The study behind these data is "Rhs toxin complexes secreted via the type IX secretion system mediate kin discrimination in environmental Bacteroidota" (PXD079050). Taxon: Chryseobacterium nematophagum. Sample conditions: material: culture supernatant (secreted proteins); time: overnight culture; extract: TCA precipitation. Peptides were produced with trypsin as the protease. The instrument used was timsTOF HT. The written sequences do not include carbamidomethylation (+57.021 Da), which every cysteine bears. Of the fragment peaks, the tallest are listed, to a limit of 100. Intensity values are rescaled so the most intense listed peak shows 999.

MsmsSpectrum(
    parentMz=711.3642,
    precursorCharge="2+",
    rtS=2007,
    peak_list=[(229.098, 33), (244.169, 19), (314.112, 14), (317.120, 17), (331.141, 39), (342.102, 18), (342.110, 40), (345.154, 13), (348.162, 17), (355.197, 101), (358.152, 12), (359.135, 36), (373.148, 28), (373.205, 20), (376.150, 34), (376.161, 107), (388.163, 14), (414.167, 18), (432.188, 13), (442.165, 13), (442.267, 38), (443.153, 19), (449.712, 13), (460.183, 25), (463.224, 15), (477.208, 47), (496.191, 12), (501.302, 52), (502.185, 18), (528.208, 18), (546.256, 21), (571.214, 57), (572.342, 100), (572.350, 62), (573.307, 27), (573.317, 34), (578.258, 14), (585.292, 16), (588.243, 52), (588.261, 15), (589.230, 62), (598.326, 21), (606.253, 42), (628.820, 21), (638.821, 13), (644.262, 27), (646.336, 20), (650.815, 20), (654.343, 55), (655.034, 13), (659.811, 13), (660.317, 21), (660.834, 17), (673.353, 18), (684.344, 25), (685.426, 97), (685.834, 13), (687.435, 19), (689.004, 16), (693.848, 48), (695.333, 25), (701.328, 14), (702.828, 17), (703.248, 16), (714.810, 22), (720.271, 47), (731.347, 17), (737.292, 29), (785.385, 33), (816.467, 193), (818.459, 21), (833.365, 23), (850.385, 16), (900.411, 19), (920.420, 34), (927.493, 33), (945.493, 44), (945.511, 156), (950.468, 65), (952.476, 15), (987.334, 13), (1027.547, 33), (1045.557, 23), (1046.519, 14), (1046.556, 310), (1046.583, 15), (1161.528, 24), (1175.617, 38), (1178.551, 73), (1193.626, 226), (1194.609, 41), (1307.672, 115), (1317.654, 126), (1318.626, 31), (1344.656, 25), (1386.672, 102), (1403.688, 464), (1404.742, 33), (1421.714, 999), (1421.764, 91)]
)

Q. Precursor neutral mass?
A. Evaluating 2 × (m/z − 1.00728) gives 1420.714 Da.

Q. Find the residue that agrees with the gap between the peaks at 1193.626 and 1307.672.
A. The interval measures 114.046 and matches asparagine (N), residue mass 114.043.

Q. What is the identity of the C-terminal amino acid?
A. Lysine [K].

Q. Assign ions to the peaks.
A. 244.169 is y2 +PK, 373.205 is y3 +E, 501.302 is y4 +K, 572.342 is y5 +A, 685.426 is y6 +I, 816.467 is y7 +M, 945.511 is y8 +Q(deam), 1046.556 is y9 +T, 1193.626 is y10 +F, 1307.672 is y11 +N, 654.343 is y11(2+), 376.161 is b3 +NNF, 477.208 is b4 +T, 606.253 is b5 +Q(deam), 737.292 is b6 +M, 850.385 is b7 +I, 1178.551 is b10 +AKE, 355.197 is y3-H2O, 927.493 is y8-H2O, 1175.617 is y10-H2O, 358.152 is b3-H2O, 359.135 is b3-NH3, 460.183 is b4-NH3, 588.243 is b5-H2O, 589.230 is b5-NH3, 720.271 is b6-NH3, 833.365 is b7-NH3, 1161.528 is b10-NH3, 348.162 is a3, 578.258 is a5, 1421.714 is prec, 442.267 is int. IAKE

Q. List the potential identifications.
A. NNFTQ(deam)MIAKEPK
Confidence in the match: 99%

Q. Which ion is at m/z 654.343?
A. The peak at m/z 654.343 comes from y11(2+), that is, the last 11 residues (NFTQMIAKEPK), charge 2+.

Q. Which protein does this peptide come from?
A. Tetratricopeptide repeat protein (D1632_17585, A0A3M7L824), residues 47 to 58.

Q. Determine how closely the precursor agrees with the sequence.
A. Using the theoretical m/z of 711.3583, one obtains an error of +8.3 ppm.

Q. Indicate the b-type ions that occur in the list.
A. b3, b4, b5, b6, b7 and b10.